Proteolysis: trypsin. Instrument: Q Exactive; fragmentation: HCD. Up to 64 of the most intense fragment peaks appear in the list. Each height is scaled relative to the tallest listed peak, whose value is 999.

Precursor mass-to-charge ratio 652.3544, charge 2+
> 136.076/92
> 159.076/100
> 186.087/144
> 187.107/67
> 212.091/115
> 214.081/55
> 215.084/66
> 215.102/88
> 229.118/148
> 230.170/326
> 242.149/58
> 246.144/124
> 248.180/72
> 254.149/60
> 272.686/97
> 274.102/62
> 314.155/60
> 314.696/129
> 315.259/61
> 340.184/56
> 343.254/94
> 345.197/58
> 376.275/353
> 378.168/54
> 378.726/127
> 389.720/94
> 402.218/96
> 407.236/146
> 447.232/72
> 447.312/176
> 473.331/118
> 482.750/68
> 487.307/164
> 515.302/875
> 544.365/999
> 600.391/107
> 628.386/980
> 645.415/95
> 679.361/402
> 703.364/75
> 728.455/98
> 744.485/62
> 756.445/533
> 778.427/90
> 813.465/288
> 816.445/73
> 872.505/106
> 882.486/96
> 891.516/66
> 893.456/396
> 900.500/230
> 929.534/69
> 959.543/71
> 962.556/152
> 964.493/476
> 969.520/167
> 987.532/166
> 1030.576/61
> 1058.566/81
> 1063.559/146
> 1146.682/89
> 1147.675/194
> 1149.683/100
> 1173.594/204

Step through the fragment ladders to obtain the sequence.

Precursor neutral mass is 1302.694 Da (m/z 652.3544, charge state 2+).

Start at 1.007 (a proton) and follow the b series from the N-terminus:
b1 345.197: +344.190 = D with the terminal +229.16
b2 402.218: +57.021 = G
b3 515.302: +113.084 = L/I
b4 628.386: +113.084 = L/I
b5 756.445: +128.059 = Q
b6 813.465: +57.020 = G
b7 900.500: +87.035 = S
b8 987.532: +87.032 = S
b9 1058.566: +71.034 = A
Mass difference, last b ion to MH+ minus H2O: 227.12 = maybe A + R, or L/I + N, or Q + V; order not shown

Together the steps give (tmt)-DGLLQGSSA(227.12 Da), with each open stretch written as its mass. I and L are not distinguished.

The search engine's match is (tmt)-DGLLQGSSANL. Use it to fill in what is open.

NL weighs 227.127, for the gap of 227.12.
Its calculated mass is 1302.698 Da, and the precursor gives 1302.694.

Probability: 99%
Peak labels: 628.386 is b4 | 515.302 is b3 | 756.445 is b5 | 230.170 is cleaved tag | 813.465 is b6 | 900.500 is b7 | 969.520 is b8-H2O | 987.532 is b8 | 487.307 is a3 | 229.118 is y2-NH3 | 246.144 is y2 | 600.391 is a4 | 872.505 is a7 | 728.455 is a5 | 882.486 is b7-H2O | 402.218 is b2 | 1058.566 is b9 | 1030.576 is a9 | 345.197 is b1